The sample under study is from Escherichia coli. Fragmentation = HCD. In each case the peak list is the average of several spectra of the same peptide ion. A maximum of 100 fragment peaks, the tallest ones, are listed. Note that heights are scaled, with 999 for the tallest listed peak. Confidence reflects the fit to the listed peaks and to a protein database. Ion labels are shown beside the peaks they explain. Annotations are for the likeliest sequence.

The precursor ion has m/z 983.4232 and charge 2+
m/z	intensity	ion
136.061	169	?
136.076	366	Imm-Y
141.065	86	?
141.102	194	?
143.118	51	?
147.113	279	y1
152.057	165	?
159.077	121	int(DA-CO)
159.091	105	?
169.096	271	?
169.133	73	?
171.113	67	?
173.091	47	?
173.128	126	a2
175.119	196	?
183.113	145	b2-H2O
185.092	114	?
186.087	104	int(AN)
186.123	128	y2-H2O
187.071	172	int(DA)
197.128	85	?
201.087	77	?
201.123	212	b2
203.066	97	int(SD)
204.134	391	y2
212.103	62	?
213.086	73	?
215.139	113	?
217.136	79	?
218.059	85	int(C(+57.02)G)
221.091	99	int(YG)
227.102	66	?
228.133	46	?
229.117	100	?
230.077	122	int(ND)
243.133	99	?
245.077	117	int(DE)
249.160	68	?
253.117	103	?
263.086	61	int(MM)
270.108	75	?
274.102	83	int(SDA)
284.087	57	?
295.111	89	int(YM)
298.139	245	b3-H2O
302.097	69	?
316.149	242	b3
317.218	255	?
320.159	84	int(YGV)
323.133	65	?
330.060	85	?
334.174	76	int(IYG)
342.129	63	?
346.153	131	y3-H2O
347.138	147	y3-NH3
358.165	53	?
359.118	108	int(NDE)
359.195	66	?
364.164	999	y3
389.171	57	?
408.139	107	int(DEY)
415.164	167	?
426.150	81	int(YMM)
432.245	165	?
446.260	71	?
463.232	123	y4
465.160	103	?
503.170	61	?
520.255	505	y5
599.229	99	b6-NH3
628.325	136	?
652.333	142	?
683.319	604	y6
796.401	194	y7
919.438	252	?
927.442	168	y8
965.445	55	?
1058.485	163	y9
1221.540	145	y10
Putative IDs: {"LSDANDEYMMIYGVC(+57.02)GK": "99%"}
Modifications: carbamidomethylation on C15; Share of listed intensity explained: 61%; Order taken from the database: L1-S2, A4-E7